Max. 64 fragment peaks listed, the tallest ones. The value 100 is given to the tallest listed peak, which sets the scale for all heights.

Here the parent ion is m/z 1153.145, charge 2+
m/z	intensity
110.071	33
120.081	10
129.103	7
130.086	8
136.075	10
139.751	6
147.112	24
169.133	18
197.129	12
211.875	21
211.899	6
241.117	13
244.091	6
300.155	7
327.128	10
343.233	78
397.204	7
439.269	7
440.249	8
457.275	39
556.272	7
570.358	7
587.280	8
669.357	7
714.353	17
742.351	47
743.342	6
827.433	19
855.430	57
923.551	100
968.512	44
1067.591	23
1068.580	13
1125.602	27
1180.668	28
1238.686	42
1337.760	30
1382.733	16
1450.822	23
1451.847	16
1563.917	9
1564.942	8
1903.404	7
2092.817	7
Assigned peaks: y1 +K at 147.112, y3 +PV at 343.233, y4 +N at 457.275, y5 +L at 570.358, y8 +PE[Methyl]L at 923.551, y10 +SD at 1125.602, y11 +L at 1238.686, y12 +V at 1337.760, y14 +LL at 1563.917, b3 +ADI at 300.155, b7 at 742.351, b8 +L at 855.430, b9 +L at 968.512, b10 +V at 1067.591, b11 +L at 1180.668, b13 +SD at 1382.733, y1-H2O at 129.103, y1-NH3 at 130.086, y4-NH3 at 440.249, b6-H2O at 587.280, a7 at 714.353, a8 at 827.433, internal PV-CO at 169.133, internal PV at 197.129, internal PE[Methyl] at 241.117, Imm-H at 110.071, Imm-F at 120.081
Ranking:
1. ADIFSAHLLVLSDPE[Methyl]LLNPVK	0.85
Modifications: methylation on E15 | Elemental formula: C107H173N25O31 | Calculated mass: 2304.2729 Da | Explained intensity: 81% | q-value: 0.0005 | Protein match: Phosphoenolpyruvate-protein phosphotransferase (ptsI, P08838) | Position in protein: 70-90 | Organism: Bacillus subtilis | Neutral mass: 2304.275 Da | Order not fixed by the main ion series: A1-I3, F4-H7, S12-D13, P14-L16, P19-V20

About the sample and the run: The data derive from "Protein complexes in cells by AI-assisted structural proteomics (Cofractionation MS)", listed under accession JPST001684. This one is from Bacillus subtilis subsp. subtilis str. 168. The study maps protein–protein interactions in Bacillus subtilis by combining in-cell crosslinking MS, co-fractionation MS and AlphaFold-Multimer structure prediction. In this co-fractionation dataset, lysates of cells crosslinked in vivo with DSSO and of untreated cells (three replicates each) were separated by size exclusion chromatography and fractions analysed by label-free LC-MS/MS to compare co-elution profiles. Sample details: strain: 168. The enzyme used for digestion was trypsin. The spectra were recorded on Q Exactive.